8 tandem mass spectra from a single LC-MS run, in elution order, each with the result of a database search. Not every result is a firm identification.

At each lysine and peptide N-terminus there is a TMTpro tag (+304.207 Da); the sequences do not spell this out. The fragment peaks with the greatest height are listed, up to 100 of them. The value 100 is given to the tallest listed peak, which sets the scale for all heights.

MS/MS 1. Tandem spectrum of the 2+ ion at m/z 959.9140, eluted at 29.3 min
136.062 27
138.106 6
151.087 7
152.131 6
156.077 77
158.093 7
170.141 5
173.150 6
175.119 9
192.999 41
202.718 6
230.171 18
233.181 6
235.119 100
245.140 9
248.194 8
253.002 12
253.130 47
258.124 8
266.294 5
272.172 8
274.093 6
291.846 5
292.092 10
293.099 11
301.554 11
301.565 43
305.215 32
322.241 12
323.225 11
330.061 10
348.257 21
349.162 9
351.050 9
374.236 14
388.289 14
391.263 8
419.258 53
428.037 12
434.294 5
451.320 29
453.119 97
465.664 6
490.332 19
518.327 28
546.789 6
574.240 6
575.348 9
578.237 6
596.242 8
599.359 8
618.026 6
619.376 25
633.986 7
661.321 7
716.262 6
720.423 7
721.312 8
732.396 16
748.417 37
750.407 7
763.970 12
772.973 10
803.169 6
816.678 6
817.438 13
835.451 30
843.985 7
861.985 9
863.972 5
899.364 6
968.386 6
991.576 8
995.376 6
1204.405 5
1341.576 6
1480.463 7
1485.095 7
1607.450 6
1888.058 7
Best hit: NVTESSS(+79.97)FSGGDNPH (0.50); NVTESSSFS(+79.97)GGDNPH (0.30); NVTESS(+79.97)SFSGGDNPH (0.15)
Precursor neutral mass: 1917.813 Da
Peak labels (top candidate): 156.077: y1, 235.119: y2-H2O, 253.130: y2, 305.215: whole tag, 349.162: y3-H2O, 391.263: a1, 419.258: b1, 490.332: a2, 518.327: b2, 578.237: y6-H2O, 596.242: y6, 619.376: b3, 720.423: a4, 748.417: b4, 817.438: b5-H2O, 835.451: b5, 899.364: y9-H3PO4

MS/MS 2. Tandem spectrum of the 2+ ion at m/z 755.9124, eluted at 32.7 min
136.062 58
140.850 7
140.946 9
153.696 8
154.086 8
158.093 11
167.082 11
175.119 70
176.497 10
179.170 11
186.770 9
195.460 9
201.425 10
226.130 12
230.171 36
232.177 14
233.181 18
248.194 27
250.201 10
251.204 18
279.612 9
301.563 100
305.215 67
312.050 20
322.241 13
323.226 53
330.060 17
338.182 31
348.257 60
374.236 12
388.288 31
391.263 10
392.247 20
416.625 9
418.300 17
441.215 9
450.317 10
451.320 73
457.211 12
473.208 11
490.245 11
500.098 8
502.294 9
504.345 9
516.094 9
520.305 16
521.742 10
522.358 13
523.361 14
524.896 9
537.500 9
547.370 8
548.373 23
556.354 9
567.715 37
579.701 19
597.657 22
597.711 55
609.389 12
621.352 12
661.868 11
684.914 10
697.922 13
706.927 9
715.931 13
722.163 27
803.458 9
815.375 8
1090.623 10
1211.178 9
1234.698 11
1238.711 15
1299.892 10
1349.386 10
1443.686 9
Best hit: SQTS(+79.97)LSAK with an M+1 precursor (0.80); something else (0.20)
Precursor neutral mass: 1509.810 Da (M+1 peak)
Peak labels: 305.215: whole tag, 392.247: b1, 451.320: y1, 502.294: b2-H2O, 504.345: y2-H2O, 520.305: b2, 522.358: y2, 523.361: y2 M+1, 609.389: y3, 621.352: b3, 803.458: b5-H3PO4

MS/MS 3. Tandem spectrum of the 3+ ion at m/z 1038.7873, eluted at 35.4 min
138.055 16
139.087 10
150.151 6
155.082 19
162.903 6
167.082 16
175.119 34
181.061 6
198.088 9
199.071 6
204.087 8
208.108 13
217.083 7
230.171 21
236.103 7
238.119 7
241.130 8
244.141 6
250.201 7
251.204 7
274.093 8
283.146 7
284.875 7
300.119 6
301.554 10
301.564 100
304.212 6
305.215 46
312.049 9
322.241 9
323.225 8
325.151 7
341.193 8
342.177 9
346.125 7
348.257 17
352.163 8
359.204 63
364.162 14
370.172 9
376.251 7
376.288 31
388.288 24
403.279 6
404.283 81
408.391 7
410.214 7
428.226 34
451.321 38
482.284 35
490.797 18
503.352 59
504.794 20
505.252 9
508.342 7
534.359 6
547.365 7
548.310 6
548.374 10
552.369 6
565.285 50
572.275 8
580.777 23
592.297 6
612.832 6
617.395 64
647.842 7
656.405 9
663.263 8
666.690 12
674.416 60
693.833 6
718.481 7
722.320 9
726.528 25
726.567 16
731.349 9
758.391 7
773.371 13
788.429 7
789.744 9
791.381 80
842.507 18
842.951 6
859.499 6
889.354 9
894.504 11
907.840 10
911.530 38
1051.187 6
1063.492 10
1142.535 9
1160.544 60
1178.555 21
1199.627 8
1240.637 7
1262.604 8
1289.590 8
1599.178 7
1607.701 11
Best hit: VVNGPAS(+79.97)PSESTSEEPGSQPEHS(+79.97)PSR with an M+1 precursor (0.98)
Cleavages seen: 9 of 25
Precursor neutral mass: 3113.340 Da (M+1 peak)
Order not fixed by the main ion series: P5-A6, S7-Q19, P20-E21, H22-S23, P24-S25
Peak labels: 155.082: internal GP, 175.119: y1, 199.071: internal SE-H2O, 217.083: internal SE, 244.141: y2-H2O, 283.146: y5-H3PO4++, 305.215: whole tag, 341.193: y3-H2O, 342.177: y3-NH3, 346.125: internal SEE, 359.204: y3, 364.162: internal PEH, 370.172: internal PGSQ, 376.288: a1, 404.283: b1, 428.226: y4-H3PO4, 503.352: b2, 565.285: y5-H3PO4, 580.777: y11-H3PO4++, 617.395: b3, 656.405: b4-H2O, 663.263: y5, 674.416: b4, 791.381: y7-H3PO4, 842.507: b6, 889.354: y7, 911.530: b7-H3PO4, 1063.492: y10-H3PO4, 1160.544: y11-H3PO4, 1289.590: y12-H3PO4

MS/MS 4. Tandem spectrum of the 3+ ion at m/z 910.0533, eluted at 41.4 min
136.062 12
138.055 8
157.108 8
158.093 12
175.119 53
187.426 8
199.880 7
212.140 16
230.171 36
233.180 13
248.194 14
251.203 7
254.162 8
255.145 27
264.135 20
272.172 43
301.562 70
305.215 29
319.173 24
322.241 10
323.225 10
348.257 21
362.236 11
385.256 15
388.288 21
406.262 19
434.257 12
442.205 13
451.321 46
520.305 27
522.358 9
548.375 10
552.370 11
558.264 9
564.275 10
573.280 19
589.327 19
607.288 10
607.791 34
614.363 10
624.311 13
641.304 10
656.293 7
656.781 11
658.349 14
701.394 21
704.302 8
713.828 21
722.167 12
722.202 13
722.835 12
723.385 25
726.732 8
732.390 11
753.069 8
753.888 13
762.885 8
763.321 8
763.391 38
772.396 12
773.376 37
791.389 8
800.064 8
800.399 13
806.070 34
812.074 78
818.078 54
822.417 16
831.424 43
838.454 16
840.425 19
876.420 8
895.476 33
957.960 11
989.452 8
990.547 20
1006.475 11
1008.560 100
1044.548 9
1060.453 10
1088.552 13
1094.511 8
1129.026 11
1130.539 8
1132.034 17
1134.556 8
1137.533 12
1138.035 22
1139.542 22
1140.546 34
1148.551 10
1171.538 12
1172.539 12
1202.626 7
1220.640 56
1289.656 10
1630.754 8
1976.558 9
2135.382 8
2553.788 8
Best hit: TNS(+79.97)S(+79.97)DSERS(+79.97)PDLGHSTQIPR (0.40); TNS(+79.97)SDS(+79.97)ERS(+79.97)PDLGHSTQIPR (0.40); TNSS(+79.97)DS(+79.97)ERS(+79.97)PDLGHSTQIPR (0.15)
Precursor neutral mass: 2727.138 Da
Peak labels (top candidate): 157.108: y1-H2O, 158.093: y1-NH3, 175.119: y1, 254.162: y2-H2O, 255.145: y2-NH3, 272.172: y2, 305.215: whole tag, 385.256: y3, 406.262: b1, 520.305: b2, 589.327: b3-H3PO4, 607.288: internal PDLGHS, 614.363: y5, 701.394: y6, 723.385: y13-H3PO4++, 831.424: y15-H3PO4++, 838.454: y7, 895.476: y8, 990.547: y9-H2O, 1008.560: y9, 1202.626: y11-H2O, 1220.640: y11, 1289.656: y12-H3PO4

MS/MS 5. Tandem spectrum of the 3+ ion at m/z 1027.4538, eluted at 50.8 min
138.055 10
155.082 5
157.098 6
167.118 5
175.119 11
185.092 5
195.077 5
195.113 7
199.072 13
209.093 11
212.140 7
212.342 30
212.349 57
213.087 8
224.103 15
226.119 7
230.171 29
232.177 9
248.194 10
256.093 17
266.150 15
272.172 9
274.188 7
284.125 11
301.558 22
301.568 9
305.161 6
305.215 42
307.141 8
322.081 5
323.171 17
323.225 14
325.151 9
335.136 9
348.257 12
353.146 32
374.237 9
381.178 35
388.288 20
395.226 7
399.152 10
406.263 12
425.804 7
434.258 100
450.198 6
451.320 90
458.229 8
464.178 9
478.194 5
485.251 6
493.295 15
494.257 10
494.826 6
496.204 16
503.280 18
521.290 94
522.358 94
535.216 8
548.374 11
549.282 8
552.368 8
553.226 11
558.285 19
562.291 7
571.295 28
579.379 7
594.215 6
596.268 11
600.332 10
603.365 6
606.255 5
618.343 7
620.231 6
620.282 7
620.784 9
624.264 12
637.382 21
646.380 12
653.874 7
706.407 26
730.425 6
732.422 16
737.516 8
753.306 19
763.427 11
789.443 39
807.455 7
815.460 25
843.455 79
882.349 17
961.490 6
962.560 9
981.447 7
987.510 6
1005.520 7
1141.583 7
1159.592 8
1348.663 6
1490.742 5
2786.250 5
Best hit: ESPPQPPADDGAEEPGS(+79.97)ETS(+79.97)DAK with an M+1 precursor (0.80); ESPPQPPADDGAEEPGS(+79.97)ET(+79.97)SDAK with an M+1 precursor (0.05); ESPPQPPADDGAEEPGSET(+79.97)S(+79.97)DAK with an M+1 precursor (0.05)
Precursor neutral mass: 3079.340 Da (M+1 peak)
Peak labels (top candidate): 266.150: internal PPA, 284.125: internal PAD, 305.215: whole tag, 322.081: internal PGS(+79.97), 323.171: internal PPQ, 381.178: internal PPAD, 399.152: internal PADD, 406.263: a1, 434.258: b1, 451.320: y1, 493.295: a2, 496.204: internal PPADD, 503.280: b2-H2O, 521.290: b2, 522.358: y2, 553.226: internal PPADDG, 600.332: b3-H2O, 618.343: b3, 637.382: y3, 706.407: y4-H3PO4, 807.455: y5-H3PO4, 815.460: a5, 843.455: b5

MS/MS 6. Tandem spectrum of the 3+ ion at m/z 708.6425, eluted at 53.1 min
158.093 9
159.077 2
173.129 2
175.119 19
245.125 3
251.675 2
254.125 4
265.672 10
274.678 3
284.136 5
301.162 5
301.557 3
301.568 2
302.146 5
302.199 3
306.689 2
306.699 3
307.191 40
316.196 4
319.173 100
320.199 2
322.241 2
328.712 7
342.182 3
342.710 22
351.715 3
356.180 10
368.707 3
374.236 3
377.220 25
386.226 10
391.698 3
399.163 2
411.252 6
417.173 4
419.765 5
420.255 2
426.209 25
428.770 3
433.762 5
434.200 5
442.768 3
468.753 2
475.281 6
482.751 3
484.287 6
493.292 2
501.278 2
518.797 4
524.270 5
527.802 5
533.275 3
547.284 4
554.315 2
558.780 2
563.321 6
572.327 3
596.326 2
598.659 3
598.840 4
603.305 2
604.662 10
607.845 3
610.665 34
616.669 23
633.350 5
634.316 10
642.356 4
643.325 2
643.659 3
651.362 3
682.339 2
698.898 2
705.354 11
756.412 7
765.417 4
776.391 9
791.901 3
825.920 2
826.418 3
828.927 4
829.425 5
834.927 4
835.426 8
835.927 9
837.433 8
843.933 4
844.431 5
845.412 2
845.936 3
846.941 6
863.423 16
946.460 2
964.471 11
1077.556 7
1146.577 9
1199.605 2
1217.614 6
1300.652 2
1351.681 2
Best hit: S(+79.97)RT(+79.97)AS(+79.97)LTSAASIDGSR (0.98)
Precursor mass error: +1.6 ppm
Cleavages seen: 10 of 15
Precursor neutral mass: 2122.906 Da
Order not fixed by the main ion series: S1-S5, G14-S15
Peak labels: 158.093: y1-NH3, 175.119: y1, 245.125: y2-NH3, 265.672: b2-H3PO4++, 301.162: y3-H2O, 302.146: y3-NH3, 319.173: y3, 356.180: b3-H3PO4++, 391.698: b4-H3PO4++, 417.173: y4-NH3, 434.200: y4, 547.284: y5, 634.316: y6, 705.354: y7, 776.391: y8, 845.412: y9-H2O, 863.423: y9, 946.460: y10-H2O, 964.471: y10, 1077.556: y11, 1146.577: y12-H3PO4, 1217.614: y13-H3PO4

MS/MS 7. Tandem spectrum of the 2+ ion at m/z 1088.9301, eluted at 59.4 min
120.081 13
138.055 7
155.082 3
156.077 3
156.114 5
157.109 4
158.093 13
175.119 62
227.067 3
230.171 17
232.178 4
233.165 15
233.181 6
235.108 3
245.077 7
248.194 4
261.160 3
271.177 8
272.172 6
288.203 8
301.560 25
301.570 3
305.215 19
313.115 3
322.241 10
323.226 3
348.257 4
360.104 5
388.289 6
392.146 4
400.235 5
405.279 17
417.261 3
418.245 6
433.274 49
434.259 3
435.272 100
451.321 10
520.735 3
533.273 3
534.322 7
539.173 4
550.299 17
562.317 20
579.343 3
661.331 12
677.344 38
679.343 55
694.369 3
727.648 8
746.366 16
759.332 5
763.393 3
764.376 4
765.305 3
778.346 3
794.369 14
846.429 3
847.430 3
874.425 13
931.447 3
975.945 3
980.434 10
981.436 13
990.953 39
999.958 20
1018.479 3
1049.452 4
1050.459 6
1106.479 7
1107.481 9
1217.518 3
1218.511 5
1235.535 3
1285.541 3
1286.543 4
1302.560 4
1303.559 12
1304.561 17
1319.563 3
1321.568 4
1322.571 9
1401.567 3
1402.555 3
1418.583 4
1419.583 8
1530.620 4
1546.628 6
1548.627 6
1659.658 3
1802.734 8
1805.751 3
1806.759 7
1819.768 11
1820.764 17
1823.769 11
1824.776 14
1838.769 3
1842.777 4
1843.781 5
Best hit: QEDS(+79.97)QGS(+79.97)GEDEDFIR with an M+1 precursor (0.99)
Cleavages seen: 10 of 14
Precursor neutral mass: 2175.846 Da (M+1 peak)
Order not fixed by the main ion series: S4-S7, G8-E9
Peak labels: 120.081: Imm-F, 157.109: y1-H2O, 158.093: y1-NH3, 175.119: y1, 227.067: internal ED-H2O, 233.165: internal FI-CO, 245.077: internal ED, 261.160: internal FI, 271.177: y2-NH3, 288.203: y2, 305.215: whole tag, 360.104: internal DED, 392.146: internal EDF, 405.279: a1, 417.261: y3-H2O, 418.245: y3-NH3, 433.274: b1, 435.272: y3, 533.273: y4-NH3, 534.322: a2, 550.299: y4, 562.317: b2, 661.331: y5-H2O, 677.344: b3, 679.343: y5, 746.366: b4-H3PO4, 794.369: y6, 874.425: b5-H3PO4, 931.447: b6-H3PO4, 980.434: y8, 981.436: y8 M+1, 1049.452: y9-H3PO4, 1050.459: y9-H3PO4 M+1, 1106.479: y10-H3PO4, 1107.481: y10-H3PO4 M+1

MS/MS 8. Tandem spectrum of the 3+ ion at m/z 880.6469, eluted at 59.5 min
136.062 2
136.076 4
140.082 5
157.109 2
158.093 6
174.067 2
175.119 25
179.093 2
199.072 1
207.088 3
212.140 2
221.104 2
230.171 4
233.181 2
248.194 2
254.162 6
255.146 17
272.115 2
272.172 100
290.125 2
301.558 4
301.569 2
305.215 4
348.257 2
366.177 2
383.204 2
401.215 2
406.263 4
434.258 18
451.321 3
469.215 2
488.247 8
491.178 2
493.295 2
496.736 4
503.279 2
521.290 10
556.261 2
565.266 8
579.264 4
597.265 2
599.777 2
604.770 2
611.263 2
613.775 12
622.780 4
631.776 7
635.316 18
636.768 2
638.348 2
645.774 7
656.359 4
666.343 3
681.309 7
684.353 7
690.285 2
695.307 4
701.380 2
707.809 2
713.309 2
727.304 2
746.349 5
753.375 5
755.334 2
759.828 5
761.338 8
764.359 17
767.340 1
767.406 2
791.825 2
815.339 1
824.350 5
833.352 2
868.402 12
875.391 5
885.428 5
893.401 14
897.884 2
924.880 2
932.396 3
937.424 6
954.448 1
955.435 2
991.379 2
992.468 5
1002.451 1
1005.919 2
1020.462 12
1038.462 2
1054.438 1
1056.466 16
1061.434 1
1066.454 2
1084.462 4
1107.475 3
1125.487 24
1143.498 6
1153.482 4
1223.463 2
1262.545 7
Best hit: ESYS(+79.97)DS(+79.97)M(+15.99)HS(+79.97)YEEFSEPR (0.99)
Precursor mass error: +0.5 ppm
Cleavages seen: 12 of 16
Precursor neutral mass: 2638.919 Da
Order not fixed by the main ion series: S4-H8
Peak labels: 136.076: Imm-Y, 157.109: y1-H2O, 158.093: y1-NH3, 175.119: y1, 254.162: y2-H2O, 255.146: y2-NH3, 272.172: y2, 305.215: whole tag, 383.204: y3-H2O, 401.215: y3, 406.263: a1, 434.258: b1, 488.247: y4, 493.295: a2, 503.279: b2-H2O, 521.290: b2, 631.776: y10-H3PO4++, 635.316: y5, 656.359: a3, 666.343: b3-H2O, 684.353: b3, 746.349: y6-H2O, 753.375: b4-H3PO4, 764.359: y6, 868.402: b5-H3PO4, 875.391: y7-H2O, 893.401: y7, 1038.462: y8-H2O, 1056.466: y8, 1125.487: y9-H3PO4, 1223.463: y9, 1262.545: y10-H3PO4

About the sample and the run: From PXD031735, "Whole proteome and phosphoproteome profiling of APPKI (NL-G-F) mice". The sample was taken from Mus musculus. Brains lysed, digested, labeled with 16 TMT tags and pooled; basic pH RP fractionation, 95% phosphopeptide enrichment and 5% whole proteome; nano-LC 2.5 h (proteome) or 4 h (phospho) gradient on Q Exactive HF. Sample conditions: material: brain. Cleavage enzyme: trypsin. MS2 spectra: HCD, acquired on Q Exactive HF.